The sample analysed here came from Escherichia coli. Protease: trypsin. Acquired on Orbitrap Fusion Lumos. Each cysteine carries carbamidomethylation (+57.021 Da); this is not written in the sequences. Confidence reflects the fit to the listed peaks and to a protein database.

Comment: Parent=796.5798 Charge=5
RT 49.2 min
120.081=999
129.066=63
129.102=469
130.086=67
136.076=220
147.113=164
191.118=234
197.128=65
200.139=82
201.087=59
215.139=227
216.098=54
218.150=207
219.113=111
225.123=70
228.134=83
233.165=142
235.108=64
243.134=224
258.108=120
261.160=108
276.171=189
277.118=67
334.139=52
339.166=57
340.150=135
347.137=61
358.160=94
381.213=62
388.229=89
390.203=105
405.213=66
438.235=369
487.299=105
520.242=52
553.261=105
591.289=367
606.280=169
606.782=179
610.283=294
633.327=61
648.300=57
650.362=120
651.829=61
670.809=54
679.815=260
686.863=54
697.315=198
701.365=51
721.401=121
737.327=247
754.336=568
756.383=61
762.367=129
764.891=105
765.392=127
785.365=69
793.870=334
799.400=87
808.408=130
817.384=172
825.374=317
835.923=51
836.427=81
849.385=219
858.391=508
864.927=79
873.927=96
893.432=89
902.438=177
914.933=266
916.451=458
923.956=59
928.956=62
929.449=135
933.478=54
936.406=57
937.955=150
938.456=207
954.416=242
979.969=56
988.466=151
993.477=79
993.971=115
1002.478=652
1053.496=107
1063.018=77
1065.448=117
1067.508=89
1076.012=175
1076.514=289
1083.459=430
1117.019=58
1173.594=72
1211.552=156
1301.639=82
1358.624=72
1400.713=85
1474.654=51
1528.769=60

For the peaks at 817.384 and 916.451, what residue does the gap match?
The step is 99.067; valine (V) has residue mass 99.068 and matches it.

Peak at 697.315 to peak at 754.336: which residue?
The interval measures 57.021 and matches glycine (G), residue mass 57.021.

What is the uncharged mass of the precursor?
3977.863 Da = 5 × (m/z − 1.00728).

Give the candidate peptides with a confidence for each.
AFDTRPEVKEQVQSMGAEFLELDFKEEAGSGDGYAK
Match confidence: very strong, 99%
Other candidates: none found

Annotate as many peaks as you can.
F immonium 120.08, internal GA 129.07, y1-H2O 129.10, y1-NH3 130.09, Y immonium 136.08, y1 147.11, a2 191.12, y2-H2O 200.14, internal AE 201.09, internal LE-CO 215.14, internal QS 216.10, y2 218.15, b2 219.11, internal LE-H2O 225.12, internal QV 228.13, internal FL-CO 233.17, internal YA 235.11, internal LE 243.13, internal EQ 258.11, internal FL 261.16, internal FK 276.17, internal EF 277.12, b3 334.14, internal ELD-H2O 340.15, internal QSM 347.14, internal ELD 358.16, y3 381.21, internal EFL 390.20, internal FKE 405.21, y4 438.24, internal DFKE 520.24, y5 553.26, b5 591.29, y12^2 606.28, y12^2 iso1 606.78, y6 610.28, y13-H2O^2 670.81, y13^2 679.82, y7 697.32, y14^2 737.33, y8 754.34, b13-NH3^2 756.38, b13^2 764.89, b13^2 iso1 765.39, y15^2 793.87, b14-H2O^2 799.40, b14^2 808.41, b7 817.38, y9 825.37, y16-H2O^2 849.39, y16^2 858.39, b15-H2O^2 864.93, b15^2 873.93, b16^2 902.44, y17^2 914.93, b8 916.45, b17-H2O^2 928.96, b17-NH3^2 929.45, y10-H2O 936.41, b17^2 937.96, b17^2 iso1 938.46, y10 954.42, y18^2 988.47, b18-H2O^2 993.48, b18-NH3^2 993.97, b18^2 1002.48, y11-H2O 1065.45, b19-NH3^2 1067.51, b19^2 1076.01, b19^2 iso1 1076.51, y11 1083.46, y21^2 1117.02, b10 1173.59, y12 1211.55, b11 1301.64, y13 1358.62, b12 1400.71, b13 1528.77